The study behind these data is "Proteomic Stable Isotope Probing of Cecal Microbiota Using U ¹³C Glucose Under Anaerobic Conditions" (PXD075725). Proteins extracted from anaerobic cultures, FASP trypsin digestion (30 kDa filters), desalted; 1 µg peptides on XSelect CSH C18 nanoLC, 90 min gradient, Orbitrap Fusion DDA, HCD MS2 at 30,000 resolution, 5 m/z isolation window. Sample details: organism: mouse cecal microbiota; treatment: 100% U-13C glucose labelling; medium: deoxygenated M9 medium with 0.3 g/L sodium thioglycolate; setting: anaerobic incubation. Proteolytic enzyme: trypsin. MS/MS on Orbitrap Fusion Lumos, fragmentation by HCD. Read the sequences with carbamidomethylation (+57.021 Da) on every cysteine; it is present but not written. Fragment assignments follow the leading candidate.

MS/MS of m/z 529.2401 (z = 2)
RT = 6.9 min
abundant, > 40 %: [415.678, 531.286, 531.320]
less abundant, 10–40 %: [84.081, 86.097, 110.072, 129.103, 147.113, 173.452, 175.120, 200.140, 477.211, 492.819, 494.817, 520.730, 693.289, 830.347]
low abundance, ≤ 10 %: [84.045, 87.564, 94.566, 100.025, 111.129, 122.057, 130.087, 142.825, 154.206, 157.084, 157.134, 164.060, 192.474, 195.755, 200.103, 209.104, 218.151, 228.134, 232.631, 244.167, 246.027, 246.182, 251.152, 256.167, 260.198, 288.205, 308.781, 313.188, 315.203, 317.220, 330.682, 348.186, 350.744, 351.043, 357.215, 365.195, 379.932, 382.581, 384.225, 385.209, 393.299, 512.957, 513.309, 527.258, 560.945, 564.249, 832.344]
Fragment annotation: 147.113 (y1), 564.249 (y4), 693.289 (y5), 830.347 (y6), 415.678 (y6^2), 228.134 (b2), 365.195 (b3), 129.103 (y1-18), 130.087 (y1-17), 477.211 (b4-17), 200.140 (a2), 520.730 (precursor-17^2), 84.045 (Imm-E-18), 84.081 (Imm-K-17), 86.097 (Imm-L/I), 110.072 (Imm-H)
Putative peptide: NIHEQCEK (0.85)
Modifications: only the fixed ones
Calculated monoisotopic mass: 1056.4658 Da
Share of listed intensity explained: 38%
Bond coverage: 4 of 7
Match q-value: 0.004
Neutral mass: 1056.466 Da
Stretches of unproven order: N1-I2, Q5-E7